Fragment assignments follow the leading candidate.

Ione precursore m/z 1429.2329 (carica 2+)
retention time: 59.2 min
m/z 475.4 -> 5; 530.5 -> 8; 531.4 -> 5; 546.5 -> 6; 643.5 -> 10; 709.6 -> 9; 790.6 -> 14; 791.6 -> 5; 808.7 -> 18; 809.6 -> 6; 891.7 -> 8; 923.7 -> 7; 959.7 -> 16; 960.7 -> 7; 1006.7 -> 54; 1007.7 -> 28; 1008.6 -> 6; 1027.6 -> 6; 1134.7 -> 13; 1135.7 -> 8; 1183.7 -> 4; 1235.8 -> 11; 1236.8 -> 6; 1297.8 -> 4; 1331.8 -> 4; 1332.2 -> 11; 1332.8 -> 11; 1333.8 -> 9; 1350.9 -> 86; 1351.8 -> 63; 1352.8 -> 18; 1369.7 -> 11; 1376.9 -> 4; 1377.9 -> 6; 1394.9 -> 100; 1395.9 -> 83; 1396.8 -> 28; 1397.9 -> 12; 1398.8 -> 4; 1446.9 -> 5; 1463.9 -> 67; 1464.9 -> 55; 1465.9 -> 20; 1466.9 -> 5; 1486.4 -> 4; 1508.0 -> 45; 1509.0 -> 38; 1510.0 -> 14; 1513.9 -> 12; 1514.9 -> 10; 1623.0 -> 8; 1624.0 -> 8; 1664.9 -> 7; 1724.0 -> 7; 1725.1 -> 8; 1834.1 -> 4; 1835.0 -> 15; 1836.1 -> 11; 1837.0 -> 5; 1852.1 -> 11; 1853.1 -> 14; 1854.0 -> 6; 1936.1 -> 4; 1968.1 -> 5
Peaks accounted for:
- 475.4: y2
- 530.5: b3
- 546.5: y3
- 643.5: b4
- 709.6: y4
- 790.6: b5
- 808.7: y5
- 809.6: y5 iso1
- 891.7: b6
- 923.7: y6
- 1006.7: b7
- 1007.7: b7 iso1
- 1134.7: b8
- 1135.7: b8 iso1
- 1183.7: y8
- 1235.8: b9
- 1236.8: b9 iso1
- 1297.8: y9
- 1332.8: b10-H2O
- 1350.9: b10
- 1351.8: b10 iso1
- 1376.9: y10-H2O
- 1377.9: y10-NH3
- 1394.9: y10
- 1395.9: y10 iso1
- 1446.9: b11-NH3
- 1463.9: b11
- 1464.9: b11 iso1
- 1508.0: y11
- 1509.0: y11 iso1
- 1623.0: y12
- 1624.0: y12 iso1
- 1724.0: y13
- 1725.1: y13 iso1
- 1834.1: y14-H2O
- 1835.0: y14-NH3
- 1836.1: y14-NH3 iso1
- 1852.1: y14
- 1853.1: y14 iso1
First choice: [TMT6plex]-ATQLFTN[Deamidated]QTDIPNMEDVYAVK[TMT6plex]
P(correct): 0.95
Not ruled out: none
Chemical formula: C121[13C]8H203N27[15N]2O41S
Precursor mass error: -3.8 ppm
Share of listed intensity explained: 79%
Bonds covered: 16 of 20
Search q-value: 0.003
Precursor neutral mass: 2856.451 Da
Residues whose order the peaks leave open: A1-Q3, M14-E15, V20-K21

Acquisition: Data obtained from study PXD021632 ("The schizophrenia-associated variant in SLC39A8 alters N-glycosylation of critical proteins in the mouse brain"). Cortex lysed in SDS, S-trap tryptic digestion, N-glycopeptide enrichment by HILIC and multi-lectin (ConA, WGA, RCA120), PNGase F deglycosylation, TMT 10-plex labelling, high-pH fractionation into 15 fractions, Orbitrap Fusion Lumos LC-MS/MS. Enzyme used for proteolysis: trypsin. Recorded with CID fragmentation (instrument: Orbitrap Fusion Lumos). Expect fragment mass errors of up to 0.5 m/z.